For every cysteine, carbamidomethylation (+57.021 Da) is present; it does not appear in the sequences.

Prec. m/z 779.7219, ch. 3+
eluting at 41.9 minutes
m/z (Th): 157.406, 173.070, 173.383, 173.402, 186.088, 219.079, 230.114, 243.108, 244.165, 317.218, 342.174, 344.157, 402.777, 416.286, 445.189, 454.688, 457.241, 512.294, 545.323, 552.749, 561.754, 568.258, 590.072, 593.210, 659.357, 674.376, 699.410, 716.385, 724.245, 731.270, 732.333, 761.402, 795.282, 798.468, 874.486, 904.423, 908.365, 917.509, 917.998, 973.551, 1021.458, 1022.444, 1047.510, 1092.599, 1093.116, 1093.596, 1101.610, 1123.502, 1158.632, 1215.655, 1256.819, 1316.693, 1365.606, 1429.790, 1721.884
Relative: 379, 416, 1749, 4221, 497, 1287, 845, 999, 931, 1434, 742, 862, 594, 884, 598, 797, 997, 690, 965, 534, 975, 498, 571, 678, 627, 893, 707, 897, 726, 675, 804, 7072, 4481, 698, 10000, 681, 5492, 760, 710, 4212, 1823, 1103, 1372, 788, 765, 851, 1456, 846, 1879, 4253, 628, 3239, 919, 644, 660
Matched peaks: y3+ +GLK 317.22, y4+ +V 416.29, y5+ +E 545.32, y6+ +E 674.38, y7+ +S 761.40, y8+ +I 874.49, y9+ +V 973.55, y10+ +Q 1101.61, y11+ +G 1158.63, y12+ +G 1215.66, y13+ +T 1316.69, y14+ +L 1429.79, b2+ +AM[Oxidation] 219.08, b5+ +MQD 593.21, b6+ +M 724.25, b7+ +A 795.28, b8+ +I 908.37, b9+ +L 1021.46, int. GQ 186.09, int. GGQ 243.11, int. GGQV 342.17, int. TGGQ 344.16, int. SEEV 445.19
Best match: AM[Oxidation]MQDMAILTGGQVISEEVGLK, very likely, 95%
Precursor error: +0.5 ppm | Matched intensity: 66% | Bonds covered: 16 of 21 | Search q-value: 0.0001 | Source protein: Chaperonin GroEL (groL2, A0A0D8FWT3) | Protein's organism: Ferrimicrobium acidiphilum | Neutral mass: 2336.144 Da

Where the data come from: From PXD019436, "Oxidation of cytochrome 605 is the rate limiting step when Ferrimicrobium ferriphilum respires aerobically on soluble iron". The sample was taken from Ferrimicrobium acidiphilum DSM 19497. Conditions of this sample: run type: fraction series; strain: DSM 19497; material: cells; fraction: basic reverse phase fraction 11. Proteolytic enzyme: trypsin. Tandem mass spectra were obtained on Orbitrap Fusion by means of HCD fragmentation.